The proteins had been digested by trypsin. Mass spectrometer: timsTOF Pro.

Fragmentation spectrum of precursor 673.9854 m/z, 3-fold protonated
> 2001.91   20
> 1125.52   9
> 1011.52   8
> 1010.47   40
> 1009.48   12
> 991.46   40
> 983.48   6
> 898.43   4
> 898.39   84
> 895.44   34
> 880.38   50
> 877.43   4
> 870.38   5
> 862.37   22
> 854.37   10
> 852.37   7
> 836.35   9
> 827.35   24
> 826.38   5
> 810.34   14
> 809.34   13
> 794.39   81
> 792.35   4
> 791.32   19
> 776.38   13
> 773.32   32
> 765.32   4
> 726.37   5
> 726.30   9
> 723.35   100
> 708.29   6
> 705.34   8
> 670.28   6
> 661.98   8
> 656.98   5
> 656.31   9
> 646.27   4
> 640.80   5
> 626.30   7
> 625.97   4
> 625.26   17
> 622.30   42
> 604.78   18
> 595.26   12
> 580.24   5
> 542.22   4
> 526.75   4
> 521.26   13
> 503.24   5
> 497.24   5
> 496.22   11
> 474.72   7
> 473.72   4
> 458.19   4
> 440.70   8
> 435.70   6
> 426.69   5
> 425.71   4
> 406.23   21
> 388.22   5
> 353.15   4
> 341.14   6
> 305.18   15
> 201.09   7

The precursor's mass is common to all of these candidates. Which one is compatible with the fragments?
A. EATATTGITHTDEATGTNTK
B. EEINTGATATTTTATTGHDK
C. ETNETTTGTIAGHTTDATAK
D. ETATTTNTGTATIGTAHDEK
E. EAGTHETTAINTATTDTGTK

Choose E, EAGTHETTAINTATTDTGTK. Matched b and y ions by option: 3 for A, 0 for B, 1 for C, 1 for D and 15 for E.

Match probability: 99%
What each peak is: 305.18 y3, 406.23 y4, 521.26 y5, 622.30 y6, 723.35 y7, 794.39 y8, 895.44 y9, 1009.48 y10, 201.09 b2, 496.22 b5, 625.26 b6, 726.30 b7, 827.35 b8, 898.39 b9, 1125.52 b11, 388.22 y4-H2O, 503.24 y5-H2O, 705.34 y7-H2O, 776.38 y8-H2O, 877.43 y9-H2O, 991.46 y10-H2O, 341.14 b4-H2O, 708.29 b7-H2O, 809.34 b8-H2O, 880.38 b9-H2O, 440.70 b9-H2O^2+, 497.24 b10-H2O^2+, 604.78 b12-H2O^2+, 640.80 b13-NH3^2+, 1010.47 precursor^2+